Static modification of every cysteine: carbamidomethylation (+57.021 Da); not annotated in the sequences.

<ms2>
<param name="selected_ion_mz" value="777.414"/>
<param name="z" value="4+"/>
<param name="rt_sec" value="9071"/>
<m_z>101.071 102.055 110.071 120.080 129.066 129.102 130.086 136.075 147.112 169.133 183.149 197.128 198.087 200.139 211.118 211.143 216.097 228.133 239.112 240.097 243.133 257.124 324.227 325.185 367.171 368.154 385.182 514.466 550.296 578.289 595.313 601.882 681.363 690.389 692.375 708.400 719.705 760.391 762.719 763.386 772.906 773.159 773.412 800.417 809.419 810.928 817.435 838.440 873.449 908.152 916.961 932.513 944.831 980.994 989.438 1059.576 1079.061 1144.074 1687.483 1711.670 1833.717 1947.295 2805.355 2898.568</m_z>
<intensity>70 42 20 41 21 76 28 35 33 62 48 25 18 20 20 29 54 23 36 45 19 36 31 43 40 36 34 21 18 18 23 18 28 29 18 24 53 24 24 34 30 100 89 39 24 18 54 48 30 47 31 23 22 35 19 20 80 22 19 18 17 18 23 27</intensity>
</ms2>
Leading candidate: QQQPLLLEPVQSQVTDDKNKPSSGQTIK (prob. 0.90)
Formula: C133H224N38O47
Theoretical neutral mass: 3105.6306 Da
Explained intensity: 76%
Cleavages seen: 13 of 27
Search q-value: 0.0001
Protein: Bm2216 (Bm2216, A0A0K0J4Z3)
Residues: 42-69
Taxon: Brugia malayi
Order not fixed by the main ion series: P4-L5, P9-V10, V14-K18, N19-K20, P21-I27
Labelled peaks: 147.112 -> y1 | 817.435 -> y8 | 1059.576 -> y10 | 809.419 -> y15++ | 873.449 -> y16++ | 916.961 -> y17++ | 980.994 -> y18++ | 1079.061 -> y20++ | 719.705 -> y20+++ | 762.719 -> y21+++ | 800.417 -> y22+++ | 908.152 -> y25+++ | 681.363 -> y25++++ | 257.124 -> b2 | 385.182 -> b3 | 595.313 -> b5 | 708.400 -> b6 | 129.102 -> y1-H2O | 130.086 -> y1-NH3 | 239.112 -> b2-H2O | 240.097 -> b2-NH3 | 367.171 -> b3-H2O | 368.154 -> b3-NH3 | 578.289 -> b5-NH3 | 690.389 -> b6-H2O | 932.513 -> b8-H2O | 101.071 -> a1 | 772.906 -> precursor-H2O++++ | 773.159 -> precursor-NH3++++ | 169.133 -> PV-CO internal | 183.149 -> PL-CO internal | 197.128 -> PV internal | 198.087 -> QS-H2O internal | 200.139 -> VQ-CO internal | 211.143 -> PL internal | 216.097 -> QS internal | 228.133 -> VQ internal | 243.133 -> LE internal | 324.227 -> PLL internal | 325.185 -> PVQ internal | 102.055 -> immonium E | 773.412 -> precursor-NH3++++ isotope

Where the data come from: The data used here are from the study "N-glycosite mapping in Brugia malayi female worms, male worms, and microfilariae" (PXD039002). Material from Brugia malayi was analysed. Enzyme used for proteolysis: trypsin. Tandem mass spectra were obtained on Q Exactive.